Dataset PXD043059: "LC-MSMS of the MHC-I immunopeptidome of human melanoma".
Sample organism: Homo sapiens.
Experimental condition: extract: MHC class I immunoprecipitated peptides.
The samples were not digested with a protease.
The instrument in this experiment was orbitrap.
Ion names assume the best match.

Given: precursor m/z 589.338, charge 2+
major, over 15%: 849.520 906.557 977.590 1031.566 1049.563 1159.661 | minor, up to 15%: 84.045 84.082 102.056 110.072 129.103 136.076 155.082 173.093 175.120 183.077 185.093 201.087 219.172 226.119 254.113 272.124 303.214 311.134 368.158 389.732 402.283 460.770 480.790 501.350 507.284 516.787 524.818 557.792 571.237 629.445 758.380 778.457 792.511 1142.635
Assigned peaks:
303.214 y2
402.283 y3
501.350 y4
629.445 y5
792.511 y6
849.520 y7
906.557 y8
977.590 y9
524.818 y10^2
201.087 b2
272.124 b3
1031.566 b10
129.103 y1-H2O
480.790 y9-NH3^2
183.077 b2-H2O
254.113 b3-H2O
311.134 b4-H2O
368.158 b5-H2O
758.380 b8-H2O
507.284 b10-H2O^2
102.056 a1
173.093 a2
84.045 Imm-E-H2O
84.082 Imm-K-NH3
136.076 Imm-Y
Best match: EAAGGYKVVRK
Chance of being right: 99%
Elemental formula: C52H88N16O15 | Share of listed intensity explained: 62% | Bond coverage: 10 of 10 | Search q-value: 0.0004 | Protein's organism: Homo sapiens | Observed mass: 1176.661 Da